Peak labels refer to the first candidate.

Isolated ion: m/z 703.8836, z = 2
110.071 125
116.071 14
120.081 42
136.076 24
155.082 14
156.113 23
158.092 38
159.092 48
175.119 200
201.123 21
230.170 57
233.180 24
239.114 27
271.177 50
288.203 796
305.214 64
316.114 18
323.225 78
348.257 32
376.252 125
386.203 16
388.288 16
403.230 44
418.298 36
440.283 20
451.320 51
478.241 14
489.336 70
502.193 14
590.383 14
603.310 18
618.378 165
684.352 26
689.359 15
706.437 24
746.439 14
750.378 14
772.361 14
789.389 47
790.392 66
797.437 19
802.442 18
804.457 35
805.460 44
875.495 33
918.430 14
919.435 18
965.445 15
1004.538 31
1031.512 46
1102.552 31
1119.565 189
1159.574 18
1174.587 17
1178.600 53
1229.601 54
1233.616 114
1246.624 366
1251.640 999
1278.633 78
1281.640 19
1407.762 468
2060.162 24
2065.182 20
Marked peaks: 288.203 -> y2; 175.119 -> y1; 1119.565 -> b7; 618.378 -> b3; 376.252 -> b1; 489.336 -> b2; 305.214 -> tag ion; 271.177 -> y2-NH3; 159.092 -> Imm-W; 789.389 -> y6; 1031.512 -> y8; 403.230 -> y3; 158.092 -> y1-NH3; 804.457 -> b4; 875.495 -> b5; 348.257 -> a1; 1004.538 -> b6; 316.114 -> AED internal; 603.310 -> y5; 386.203 -> y3-NH3; 502.193 -> WAED internal; 590.383 -> a3; 772.361 -> y6-NH3; 918.430 -> y7
Call: [+304.2071]-AIEWAEDIR
Estimated probability: 0.99
Explained intensity: 40%; Organism: Rattus norvegicus

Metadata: This one is from Rattus norvegicus. Sample details: material: hippocampus; time: young adult (8 weeks old at start); tmt mix: ethanol gavage and water gavage rats; fraction: 17. Digestion enzyme: trypsin. Mass spectrometer used: Q Exactive HF.